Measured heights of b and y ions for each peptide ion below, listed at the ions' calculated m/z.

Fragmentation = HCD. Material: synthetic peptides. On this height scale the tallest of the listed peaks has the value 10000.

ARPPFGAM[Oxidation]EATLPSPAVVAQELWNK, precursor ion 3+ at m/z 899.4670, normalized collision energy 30
(147.113;645) y1;
(228.146;2258) b2;
(261.156;1451) y2;
(422.710;323) b8 2+;
(447.235;1613) y3;
(487.232;2419) b9 2+;
(522.750;2419) b10 2+;
(560.319;1129) y4;
(569.319;323) b5;
(573.274;4517) b11 2+;
(627.846;5322) y11 2+;
(629.816;2742) b12 2+;
(678.342;645) b13 2+;
(689.362;1129) y5;
(697.378;645) b7;
(719.888;3872) y13 2+;
(776.430;323) y14 2+;
(805.903;484) b16 2+;
(817.420;1613) y6;
(844.413;645) b8;
(855.438;1129) b17 2+;
(888.457;4355) y7;
(940.490;484) b19 2+;
(973.456;645) b9;
(987.526;4355) y8;
(1044.493;968) b10;
(1086.594;1936) y9;
(1145.541;3386) b11;
(1157.631;968) y10;
(1254.684;4194) y11;
(1258.625;7905) b12;
(1341.716;1613) y12;
(1438.769;10000) y13;
(1442.710;1613) b14

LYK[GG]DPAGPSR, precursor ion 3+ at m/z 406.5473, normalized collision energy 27
(175.119;600) y1;
(180.106;1000) y3 2+;
(208.616;600) y4 2+;
(262.151;700) y2;
(277.155;600) b2;
(292.661;1200) y6 2+;
(317.663;300) b4 2+;
(359.204;3000) y3;
(366.190;200) b5 2+;
(401.708;200) b6 2+;
(416.225;10000) y4;
(471.244;600) y8 2+;
(487.262;2000) y5;
(519.293;300) b3;
(552.775;600) y9 2+;
(584.315;3899) y6;
(634.320;1100) b4;
(699.342;900) y7;
(802.409;200) b6

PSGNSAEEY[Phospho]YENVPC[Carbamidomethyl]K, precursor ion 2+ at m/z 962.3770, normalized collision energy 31
(147.113;300) y1;
(185.092;400) b2;
(242.114;300) b3;
(307.143;1600) y2;
(356.156;1000) b4;
(404.196;10000) y3;
(443.188;400) b5;
(503.265;800) y4;
(514.226;200) b6;
(617.308;500) y5;
(643.268;400) b7;
(746.350;400) y6;
(772.311;500) b8;
(909.413;600) y7;
(1015.340;600) b9;
(1152.443;700) y8;
(1178.404;300) b10;
(1281.486;600) y9;
(1307.446;400) b11;
(1410.528;200) y10;
(1421.489;700) b12;
(1481.565;400) y11;
(1520.558;800) b13;
(1568.597;200) y12

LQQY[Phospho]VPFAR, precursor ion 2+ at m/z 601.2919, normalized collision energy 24
(175.119;700) y1;
(242.150;9800) b2;
(246.156;800) y2;
(370.208;1801) b3;
(393.224;400) y3;
(480.721;5698) y7 2+;
(490.277;9502) y4;
(544.750;3601) y8 2+;
(589.346;2400) y5;
(613.238;1801) b4;
(712.307;2700) b5;
(832.375;4700) y6;
(956.428;200) b7;
(960.434;10000) y7;
(1027.465;200) b8

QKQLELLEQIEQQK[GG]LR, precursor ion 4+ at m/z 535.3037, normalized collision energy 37
(175.119;5200) y1;
(257.161;700) b2;
(288.203;3799) y2;
(314.177;500) b5 2+;
(385.219;2200) b3;
(498.303;500) b4;
(530.341;5698) y3;
(627.346;1899) b5;
(658.399;6499) y4;
(740.430;2300) b6;
(786.458;8198) y5;
(853.514;600) b7;
(915.501;10000) y6;
(1028.585;4099) y7;
(1156.643;700) y8

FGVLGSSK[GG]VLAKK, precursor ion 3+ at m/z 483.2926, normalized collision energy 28
(147.113;700) y1;
(205.097;2400) b2;
(275.208;400) y2;
(304.166;1801) b3;
(346.245;700) y3;
(417.250;200) b4;
(444.287;300) y7 2+;
(459.329;800) y4;
(487.803;800) y8 2+;
(516.314;6602) y9 2+;
(558.397;400) y5;
(572.856;10000) y10 2+;
(622.390;3999) y11 2+;
(650.901;9702) y12 2+;
(800.535;300) y6;
(887.567;300) y7;
(974.599;200) y8;
(1031.621;1100) y9;
(1144.705;200) y10

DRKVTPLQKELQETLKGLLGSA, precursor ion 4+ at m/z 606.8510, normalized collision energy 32
(177.087;10000) y2;
(234.108;2500) y3;
(300.677;400) b5 2+;
(349.203;600) b6 2+;
(405.745;1801) b7 2+;
(469.775;1700) b8 2+;
(479.612;400) b12 3+;
(499.299;1200) b4;
(517.298;800) y6;
(522.626;900) b13 3+;
(533.822;1600) b9 2+;
(556.309;2500) b14 3+;
(594.004;600) b15 3+;
(598.343;5000) b10 2+;
(600.346;3101) b5;
(636.702;1000) b16 3+;
(645.393;1300) y7;
(654.885;3000) b11 2+;
(655.709;3201) b17 3+;
(693.404;4199) b18 3+;
(697.399;1801) b6;
(718.915;3601) b12 2+;
(731.098;2000) b19 3+;
(750.106;2000) b20 3+;
(758.477;1300) y8;
(770.457;1100) y21 3+;
(779.116;1801) b21 3+;
(783.436;3799) b13 2+;
(810.483;1100) b7;
(833.960;3201) b14 2+;
(859.525;1300) y9;
(890.502;7300) b15 2+;
(913.025;800) y17 2+;
(938.542;1801) b8;
(954.549;900) b16 2+;
(983.060;1899) b17 2+;
(988.567;800) y10;
(1039.602;1100) b18 2+

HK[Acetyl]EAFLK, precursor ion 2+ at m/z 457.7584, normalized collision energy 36
(147.113;10000) y1;
(254.629;1100) b4 2+;
(260.197;3701) y2;
(308.172;7798) b2;
(407.265;700) y3;
(437.214;3401) b3;
(478.302;700) y4;
(508.251;8999) b4;
(607.345;800) y5;
(655.320;6001) b5;
(768.404;700) b6;
(777.451;1500) y6

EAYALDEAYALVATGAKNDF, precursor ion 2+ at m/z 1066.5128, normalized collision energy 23
(201.087;600) b2;
(281.113;200) y2;
(364.150;1801) b3;
(395.156;1100) y3;
(435.187;2700) b4;
(523.251;2500) y4;
(548.271;2500) b5;
(594.288;800) y5;
(651.310;4900) y6;
(663.298;1700) b6;
(752.357;5801) y7;
(792.341;1600) b7;
(823.394;10000) y8;
(849.423;200) y16 2+;
(863.378;3301) b8;
(869.438;100) b17 2+;
(884.941;300) y17 2+;
(922.463;5000) y9;
(926.460;800) b18 2+;
(966.473;1600) y18 2+;
(983.973;2400) b19 2+;
(1026.442;2600) b9;
(1035.547;3799) y10;
(1097.479;3201) b10;
(1106.584;4299) y11;
(1210.563;2800) b11;
(1269.647;3501) y12;
(1309.631;3101) b12;
(1340.684;2000) y13;
(1380.668;1200) b13;
(1469.727;1100) y14;
(1481.716;700) b14;
(1538.737;100) b15;
(1584.754;2500) y15;
(1609.774;500) b16;
(1697.838;1100) y16;
(1768.875;600) y17

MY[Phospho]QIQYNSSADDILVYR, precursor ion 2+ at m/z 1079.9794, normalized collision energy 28
(175.119;1200) y1;
(338.182;2900) y2;
(375.077;2400) b2;
(437.251;2000) y3;
(503.136;10000) b3;
(550.335;1700) y4;
(616.220;3401) b4;
(663.419;500) y5;
(744.279;1600) b5;
(778.446;600) y6;
(893.473;1000) y7;
(907.342;500) b6;
(964.510;1400) y8;
(1051.542;2000) y9;
(1138.574;3201) y10;
(1252.617;5400) y11;
(1415.680;7798) y12;
(1543.739;4600) y13;
(1656.823;1400) y14

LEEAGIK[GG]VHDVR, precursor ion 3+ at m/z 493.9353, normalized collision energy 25
(175.119;200) y1;
(243.134;3799) b2;
(274.187;2000) y2;
(372.177;700) b3;
(389.214;400) y3;
(434.243;700) y6 2+;
(443.214;200) b4;
(490.785;400) y7 2+;
(519.296;2500) y8 2+;
(526.273;800) y4;
(554.815;3601) y9 2+;
(603.809;200) b10 2+;
(613.319;100) b6;
(619.336;10000) y10 2+;
(625.342;600) y5;
(683.857;3999) y11 2+;
(867.480;600) y6;
(1037.585;200) y8

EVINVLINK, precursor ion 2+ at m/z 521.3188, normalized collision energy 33
(147.113;1801) y1;
(229.118;5400) b2;
(261.156;9600) y2;
(342.202;700) b3;
(374.240;7002) y3;
(407.263;400) y7 2+;
(456.245;600) b4;
(487.324;8599) y4;
(555.314;700) b5;
(586.392;4600) y5;
(668.398;200) b6;
(700.435;10000) y6;
(813.519;6602) y7;
(912.588;200) y8

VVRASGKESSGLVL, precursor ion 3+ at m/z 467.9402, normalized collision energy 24
(132.102;5898) y1;
(199.144;300) b2;
(231.170;1400) y2;
(355.245;400) b3;
(414.240;200) b8 2+;
(426.282;200) b4;
(457.756;200) b9 2+;
(501.272;100) b10 2+;
(513.314;500) b5;
(529.783;1500) b11 2+;
(570.336;300) b6;
(586.325;10000) b12 2+;
(635.859;7798) b13 2+;
(698.431;500) b7;
(827.473;700) b8;
(914.505;200) b9

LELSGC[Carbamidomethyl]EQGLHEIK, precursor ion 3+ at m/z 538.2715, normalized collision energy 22
(243.134;4299) b2;
(260.197;200) y2;
(356.218;400) b3;
(443.250;100) b4;
(526.298;100) y4;
(557.271;100) y9 2+;
(585.782;900) y10 2+;
(629.298;2900) y11 2+;
(685.840;10000) y12 2+;
(696.404;100) y6;
(750.362;1400) y13 2+